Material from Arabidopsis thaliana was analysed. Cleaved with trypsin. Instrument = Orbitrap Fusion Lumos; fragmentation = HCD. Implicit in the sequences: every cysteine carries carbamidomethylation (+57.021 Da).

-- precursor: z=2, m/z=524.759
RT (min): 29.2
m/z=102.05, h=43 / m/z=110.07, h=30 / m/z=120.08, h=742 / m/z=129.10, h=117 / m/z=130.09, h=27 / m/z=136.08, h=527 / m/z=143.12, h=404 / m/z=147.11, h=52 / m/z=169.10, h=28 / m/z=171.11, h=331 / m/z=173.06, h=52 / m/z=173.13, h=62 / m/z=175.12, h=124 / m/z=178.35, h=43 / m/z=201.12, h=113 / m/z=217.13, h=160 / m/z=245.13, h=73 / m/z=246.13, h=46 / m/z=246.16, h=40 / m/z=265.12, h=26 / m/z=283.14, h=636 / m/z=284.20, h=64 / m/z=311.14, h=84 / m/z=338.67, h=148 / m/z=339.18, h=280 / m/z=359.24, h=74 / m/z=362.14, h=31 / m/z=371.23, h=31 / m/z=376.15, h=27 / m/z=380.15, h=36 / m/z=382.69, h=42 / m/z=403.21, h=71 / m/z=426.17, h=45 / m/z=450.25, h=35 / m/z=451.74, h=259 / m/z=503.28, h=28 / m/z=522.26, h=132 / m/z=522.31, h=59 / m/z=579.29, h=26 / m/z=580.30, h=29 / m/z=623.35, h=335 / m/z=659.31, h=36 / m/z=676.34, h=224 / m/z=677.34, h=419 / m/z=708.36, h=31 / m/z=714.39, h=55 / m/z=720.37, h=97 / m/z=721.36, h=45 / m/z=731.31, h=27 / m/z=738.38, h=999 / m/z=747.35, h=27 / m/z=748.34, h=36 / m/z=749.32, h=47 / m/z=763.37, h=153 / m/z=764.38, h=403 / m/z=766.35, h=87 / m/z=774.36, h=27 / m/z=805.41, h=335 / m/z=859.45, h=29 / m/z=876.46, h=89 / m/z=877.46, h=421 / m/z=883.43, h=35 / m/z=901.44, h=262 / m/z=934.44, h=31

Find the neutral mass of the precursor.
In daltons, 1047.503, from (m/z − 1.00728) × 2.

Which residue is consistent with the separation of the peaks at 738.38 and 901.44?
Between the peaks lies a gap of 163.06, matching tyrosine (Y), for which the residue mass is 163.06.

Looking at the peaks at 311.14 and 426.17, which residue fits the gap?
The gap is 115.03, which matches aspartate (D), residue mass 115.03.

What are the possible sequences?
1) FYDTYIAR - near certain, 99%

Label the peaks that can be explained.
- 175.12: y1
- 246.16: y2
- 359.24: y3
- 623.35: y5
- 738.38: y6
- 901.44: y7
- 311.14: b2
- 426.17: b3
- 720.37: y6-H2O
- 883.43: y7-H2O
- 283.14: a2
- 265.12: int(TY)
- 362.14: int(YDT-H2O)
- 380.15: int(YDT)
- 120.08: Imm-F
- 136.08: Imm-Y
Further peaks fit a co-eluting peptide: AVLSPEQFR [z=2] - b2 171.11, b3 284.20, b4 371.23, y3 450.25, y5 676.34, y6 763.37, y7 876.46